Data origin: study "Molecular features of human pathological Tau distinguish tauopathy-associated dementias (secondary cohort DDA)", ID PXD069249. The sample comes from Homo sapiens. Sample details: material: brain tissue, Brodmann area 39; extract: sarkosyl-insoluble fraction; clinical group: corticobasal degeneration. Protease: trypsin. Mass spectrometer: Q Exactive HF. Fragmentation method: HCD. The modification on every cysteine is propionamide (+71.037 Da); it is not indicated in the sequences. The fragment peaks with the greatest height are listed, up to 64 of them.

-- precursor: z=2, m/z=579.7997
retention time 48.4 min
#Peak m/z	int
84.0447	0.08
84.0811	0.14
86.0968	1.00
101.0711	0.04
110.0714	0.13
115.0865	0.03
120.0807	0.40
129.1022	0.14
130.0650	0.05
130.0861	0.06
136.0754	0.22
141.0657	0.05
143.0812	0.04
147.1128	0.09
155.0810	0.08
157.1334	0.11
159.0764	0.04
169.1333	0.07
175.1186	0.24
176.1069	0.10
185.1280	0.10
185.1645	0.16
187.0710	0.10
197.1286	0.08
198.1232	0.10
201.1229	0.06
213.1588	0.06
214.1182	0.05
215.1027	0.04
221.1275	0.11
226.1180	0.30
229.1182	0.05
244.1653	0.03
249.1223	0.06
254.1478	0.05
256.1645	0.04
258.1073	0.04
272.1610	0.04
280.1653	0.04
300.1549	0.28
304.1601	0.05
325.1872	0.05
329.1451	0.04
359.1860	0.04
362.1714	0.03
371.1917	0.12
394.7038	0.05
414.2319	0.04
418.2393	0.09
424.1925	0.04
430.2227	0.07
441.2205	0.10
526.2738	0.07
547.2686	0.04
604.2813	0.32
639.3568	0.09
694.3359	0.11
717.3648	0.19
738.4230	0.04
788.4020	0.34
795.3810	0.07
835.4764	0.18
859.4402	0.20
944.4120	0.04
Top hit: ADLAAIYHER
How sure: high, 99%
Formula: C51H79N15O16 | Monoisotopic mass: 1157.5829 Da | Precursor error: +1.7 ppm | Cleavages seen: 8 of 9 | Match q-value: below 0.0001 | Residues the ladder does not order: A1-D2
Interpreted peaks:
imm L/I: 86.0968
y6: 788.4020
y4: 604.2813
b3: 300.1549
y1: 175.1186
imm Y: 136.0754
y7: 859.4402
y5: 717.3648
imm H: 110.0714
b4: 371.1917
int LA-CO: 157.1334
int LA: 185.1280
b2: 187.0710
y3: 441.2205
imm E-H2O: 84.0447
y7++: 430.2227
int DL-CO: 201.1229
y2: 304.1601
y6++: 394.7038
int DL: 229.1182
int LAA: 256.1645
a2: 159.0764
y5++: 359.1860
y3-NH3: 424.1925
int AA: 143.0812
a3: 272.1610
int AA-CO: 115.0865